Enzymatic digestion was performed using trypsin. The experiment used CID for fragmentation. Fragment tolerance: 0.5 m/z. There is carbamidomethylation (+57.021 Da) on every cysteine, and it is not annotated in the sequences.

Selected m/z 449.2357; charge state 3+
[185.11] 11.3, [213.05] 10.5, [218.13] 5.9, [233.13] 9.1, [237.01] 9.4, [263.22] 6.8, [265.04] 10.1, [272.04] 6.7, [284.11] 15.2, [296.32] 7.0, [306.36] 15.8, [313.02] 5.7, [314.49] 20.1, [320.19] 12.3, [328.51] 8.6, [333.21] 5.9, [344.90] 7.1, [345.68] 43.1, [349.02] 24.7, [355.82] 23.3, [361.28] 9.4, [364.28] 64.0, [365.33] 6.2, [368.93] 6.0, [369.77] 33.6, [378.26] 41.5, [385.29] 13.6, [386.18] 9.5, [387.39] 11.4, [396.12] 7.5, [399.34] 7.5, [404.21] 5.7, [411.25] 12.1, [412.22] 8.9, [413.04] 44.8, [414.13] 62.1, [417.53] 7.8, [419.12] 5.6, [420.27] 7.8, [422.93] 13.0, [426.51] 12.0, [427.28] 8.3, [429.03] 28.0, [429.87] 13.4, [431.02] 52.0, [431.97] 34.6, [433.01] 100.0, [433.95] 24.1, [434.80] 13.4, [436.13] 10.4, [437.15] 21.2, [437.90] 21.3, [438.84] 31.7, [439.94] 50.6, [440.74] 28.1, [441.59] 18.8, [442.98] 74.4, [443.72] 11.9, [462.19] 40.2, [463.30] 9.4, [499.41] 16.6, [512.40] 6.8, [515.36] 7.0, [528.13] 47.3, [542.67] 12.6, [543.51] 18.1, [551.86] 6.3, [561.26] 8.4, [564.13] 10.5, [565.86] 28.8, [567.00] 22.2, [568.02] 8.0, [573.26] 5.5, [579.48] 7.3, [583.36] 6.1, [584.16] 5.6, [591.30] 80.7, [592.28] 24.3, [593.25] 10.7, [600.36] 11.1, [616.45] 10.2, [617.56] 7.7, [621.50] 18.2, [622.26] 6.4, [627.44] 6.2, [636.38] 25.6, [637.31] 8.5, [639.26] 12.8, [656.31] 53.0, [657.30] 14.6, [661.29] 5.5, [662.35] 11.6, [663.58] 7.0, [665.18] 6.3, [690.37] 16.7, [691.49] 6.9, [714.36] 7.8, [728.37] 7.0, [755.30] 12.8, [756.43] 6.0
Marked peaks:
  218.13 y2
  349.02 y3
  462.19 y4
  591.30 y5
  690.37 y6
  345.68 y6++
  431.02 y8++
  542.67 y10++
  616.45 y11++
  399.34 b3
  656.31 b6
  755.30 b7
  378.26 b7++
  442.98 b8++
  499.41 b9++
  600.36 b11++
  573.26 y5-H2O
  463.30 y4 M+1
  592.28 y5 M+1
  657.30 b6 M+1
  691.49 y6 M+1
  756.43 b7 M+1
Top candidate: NFHSGLVELMAK, probability 99%
Modifications: none | Formula: C60H96N16O17S | Mass error: -0.5 ppm | Explained intensity: 31% | Bond coverage: 10 of 11 | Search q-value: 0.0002 | Observed mass: 1344.685 Da